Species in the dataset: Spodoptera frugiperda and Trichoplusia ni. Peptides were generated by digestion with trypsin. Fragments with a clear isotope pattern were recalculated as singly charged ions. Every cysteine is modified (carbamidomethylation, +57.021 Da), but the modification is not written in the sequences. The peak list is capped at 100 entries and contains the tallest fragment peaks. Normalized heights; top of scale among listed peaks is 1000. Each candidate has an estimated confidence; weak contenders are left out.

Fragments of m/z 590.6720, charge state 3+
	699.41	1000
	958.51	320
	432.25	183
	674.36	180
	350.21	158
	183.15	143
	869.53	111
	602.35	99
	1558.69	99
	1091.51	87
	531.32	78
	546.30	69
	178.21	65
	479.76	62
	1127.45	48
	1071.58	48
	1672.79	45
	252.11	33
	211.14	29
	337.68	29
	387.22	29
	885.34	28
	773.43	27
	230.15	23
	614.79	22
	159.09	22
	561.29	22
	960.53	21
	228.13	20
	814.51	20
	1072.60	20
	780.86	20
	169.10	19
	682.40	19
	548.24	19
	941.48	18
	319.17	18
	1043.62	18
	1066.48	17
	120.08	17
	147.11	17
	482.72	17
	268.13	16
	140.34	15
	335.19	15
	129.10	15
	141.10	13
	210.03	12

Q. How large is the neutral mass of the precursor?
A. The expression (m/z − 1.00728) × 3 evaluates to 1768.994 Da.

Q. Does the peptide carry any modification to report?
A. Nope.

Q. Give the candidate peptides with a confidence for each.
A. HPTPIQVQGIPAVLSGR, probability 0.99

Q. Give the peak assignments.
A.
319.17	y(3)+
531.32	y(5)+
699.41	y(7)+
350.21	y(7)++
869.53	y(9)+
546.30	b(5)+
674.36	b(6)+
337.68	b(6)++
773.43	b(7)+
387.22	b(7)++
958.51	b(9)+
479.76	b(9)++
941.48	b(9)-NH3+
141.10	internal PA-CO
169.10	internal PA
183.15	internal PI-CO
211.14	internal PI
228.13	internal QV